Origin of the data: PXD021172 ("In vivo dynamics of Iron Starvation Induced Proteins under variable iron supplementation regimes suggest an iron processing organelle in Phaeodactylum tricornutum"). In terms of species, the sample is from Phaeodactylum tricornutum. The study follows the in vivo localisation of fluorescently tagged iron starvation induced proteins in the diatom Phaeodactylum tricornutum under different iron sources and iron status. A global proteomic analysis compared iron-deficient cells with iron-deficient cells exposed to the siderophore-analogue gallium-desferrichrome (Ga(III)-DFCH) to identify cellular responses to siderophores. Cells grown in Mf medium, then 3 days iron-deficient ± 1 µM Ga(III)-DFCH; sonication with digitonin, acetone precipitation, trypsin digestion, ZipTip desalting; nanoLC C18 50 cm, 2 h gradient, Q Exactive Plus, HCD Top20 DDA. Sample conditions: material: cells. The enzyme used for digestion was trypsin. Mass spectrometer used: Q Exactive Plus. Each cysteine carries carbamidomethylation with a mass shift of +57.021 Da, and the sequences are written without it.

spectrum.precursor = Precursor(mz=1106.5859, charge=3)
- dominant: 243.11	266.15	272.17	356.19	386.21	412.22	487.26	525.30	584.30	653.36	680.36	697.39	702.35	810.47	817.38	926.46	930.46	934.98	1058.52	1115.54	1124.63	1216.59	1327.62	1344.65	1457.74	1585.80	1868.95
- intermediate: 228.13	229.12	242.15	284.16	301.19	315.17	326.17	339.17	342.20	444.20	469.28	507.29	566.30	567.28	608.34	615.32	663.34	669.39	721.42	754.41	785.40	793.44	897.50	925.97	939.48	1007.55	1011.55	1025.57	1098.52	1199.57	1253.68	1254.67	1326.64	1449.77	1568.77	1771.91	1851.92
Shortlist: {"NQLLDILSQVEPVPSVQIQTGQIDSQTNPR": "99%"}
Formula: C142H237N41O50
Monoisotopic mass: 3316.7263 Da
Precursor error: +2.9 ppm
Matched intensity: 93%
Bonds covered: 25 of 29
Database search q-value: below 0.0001
Protein's organism: Phaeodactylum tricornutum
Observed mass: 3316.736 Da
Residues the ladder does not order: N1-Q2, P12-V13, S15-V16, P29-R30
Peaks accounted for: 272.17: y(2), 386.21: y(3), 487.26: y(4), 615.32: y(5), 702.35: y(6), 817.38: y(7), 930.46: y(8), 1058.52: y(9), 1115.54: y(10), 1216.59: y(11), 1344.65: y(12), 1457.74: y(13), 1585.80: y(14), 1771.91: y(16), 1868.95: y(17), 934.98: y(17)^2, 243.11: b(2), 356.19: b(3), 469.28: b(4), 584.30: b(5), 697.39: b(6), 810.47: b(7), 897.50: b(8), 1025.57: b(9), 1124.63: b(10), 1253.68: b(11), 1098.52: y(10)-17, 1199.57: y(11)-17, 1326.64: y(12)-18, 1327.62: y(12)-17, 1568.77: y(14)-17, 1851.92: y(17)-17, 925.97: y(17)-18^2, 926.46: y(17)-17^2, 339.17: b(3)-17, 566.30: b(5)-18, 567.28: b(5)-17, 680.36: b(6)-17, 793.44: b(7)-17, 1007.55: b(9)-18, 228.13: QV internal, 229.12: LD internal, 242.15: QL internal, 266.15: VPS-18 internal, 284.16: VPS internal, 315.17: SQV internal, 326.17: VEP internal, 342.20: LLD internal, 412.22: PSVQ internal, 525.30: PSVQI internal, 608.34: PVPSVQ internal, 653.36: PSVQIQ internal